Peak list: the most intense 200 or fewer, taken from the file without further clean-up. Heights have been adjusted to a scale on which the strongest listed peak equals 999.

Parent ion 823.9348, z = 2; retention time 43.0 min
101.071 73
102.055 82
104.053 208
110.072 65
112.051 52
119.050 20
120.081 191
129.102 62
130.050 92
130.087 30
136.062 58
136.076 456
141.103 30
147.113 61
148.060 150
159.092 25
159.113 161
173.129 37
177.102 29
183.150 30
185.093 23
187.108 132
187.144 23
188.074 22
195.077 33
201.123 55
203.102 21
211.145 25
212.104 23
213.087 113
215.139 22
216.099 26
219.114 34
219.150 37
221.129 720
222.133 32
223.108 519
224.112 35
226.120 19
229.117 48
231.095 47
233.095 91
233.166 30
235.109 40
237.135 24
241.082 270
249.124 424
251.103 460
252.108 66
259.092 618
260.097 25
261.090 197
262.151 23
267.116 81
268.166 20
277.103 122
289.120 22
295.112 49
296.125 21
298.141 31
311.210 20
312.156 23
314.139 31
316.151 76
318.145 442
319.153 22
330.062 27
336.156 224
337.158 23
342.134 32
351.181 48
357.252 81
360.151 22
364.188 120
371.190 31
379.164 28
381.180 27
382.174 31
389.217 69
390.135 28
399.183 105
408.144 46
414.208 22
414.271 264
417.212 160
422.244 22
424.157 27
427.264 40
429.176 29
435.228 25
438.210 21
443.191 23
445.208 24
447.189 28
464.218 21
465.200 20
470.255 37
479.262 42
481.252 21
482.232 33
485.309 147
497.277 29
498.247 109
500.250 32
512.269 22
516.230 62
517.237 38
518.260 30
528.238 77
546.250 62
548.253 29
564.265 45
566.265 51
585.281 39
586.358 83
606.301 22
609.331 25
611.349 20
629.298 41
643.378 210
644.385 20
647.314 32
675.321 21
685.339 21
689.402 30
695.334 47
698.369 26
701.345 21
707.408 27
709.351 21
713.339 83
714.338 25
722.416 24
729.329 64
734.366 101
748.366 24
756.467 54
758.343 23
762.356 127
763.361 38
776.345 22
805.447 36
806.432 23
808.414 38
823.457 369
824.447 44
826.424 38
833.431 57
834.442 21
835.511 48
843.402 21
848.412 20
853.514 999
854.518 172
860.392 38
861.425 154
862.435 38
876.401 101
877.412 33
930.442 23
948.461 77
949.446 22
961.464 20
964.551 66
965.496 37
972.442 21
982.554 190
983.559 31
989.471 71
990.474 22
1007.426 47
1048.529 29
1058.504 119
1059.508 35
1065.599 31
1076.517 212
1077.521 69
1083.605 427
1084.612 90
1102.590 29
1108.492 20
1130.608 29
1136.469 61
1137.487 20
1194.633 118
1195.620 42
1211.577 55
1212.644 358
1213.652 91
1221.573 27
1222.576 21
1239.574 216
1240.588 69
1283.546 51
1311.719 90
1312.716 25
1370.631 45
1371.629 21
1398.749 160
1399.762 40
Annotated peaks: y1 +K 147.113 | y3 +PL 357.252 | y4 +G 414.271 | y5 +A 485.309 | y6 +T 586.358 | y7 +G 643.378 | y8 +L 756.467 | y9 +P 853.514 | y9++ 427.264 | y10 +E 982.554 | y11 +T 1083.605 | y12 +E 1212.644 | y13 +V 1311.719 | y14 +S 1398.749 | b2 +TF 249.124 | b3 +S 336.156 | b4 +V 435.228 | b5 +E 564.265 | y1-H2O 129.102 | y1-NH3 130.087 | y9-H2O 835.511 | y10-H2O 964.551 | y11-H2O 1065.599 | y12-H2O 1194.633 | y12-NH3 1195.620 | b3-H2O 318.145 | b4-H2O 417.212 | b7-H2O 776.345 | a2 221.129 | int SV-CO 159.113 | int PL-CO 183.150 | int SV 187.108 | int VE-CO 201.123 | int PL 211.145 | int AGP 226.120 | int VE 229.117 | int FS 235.109 | int PLG 268.166 | int SVE-H2O 298.141 | int SVE 316.151 | immonium E 102.055 | immonium F 120.081 | a2 isotope 222.133 | b3 isotope 337.158 | y7 isotope 644.385 | y9 isotope 854.518 | y10 isotope 983.559 | y11 isotope 1084.612 | y12 isotope 1213.652 | y13 isotope 1312.716 | y14 isotope 1399.762
Possible sequences:
#1 TFSVETEPLGTAGPLK (confidence 0.99)
Formula: C74H119N17O25; Theoretical neutral mass: 1645.8563 Da; Precursor error: -0.8 ppm; Intensity explained: 43%; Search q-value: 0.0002; Neutral mass: 1645.855 Da; Peptide ends: one end was not made by the enzyme; Order not shown by the fragments: T1-F2, P14-L15

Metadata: The biological source of the sample is Saccharomyces cerevisiae. Sample conditions: material: affinity-purified protein complexes from cell lysate; medium: YPD rich medium; time: grown to OD600 1.0; extract: anti-FLAG or IgG bead affinity purification, on-bead trypsin digest. Cleaved with trypsin. Data were collected with HCD fragmentation on Q Exactive HF.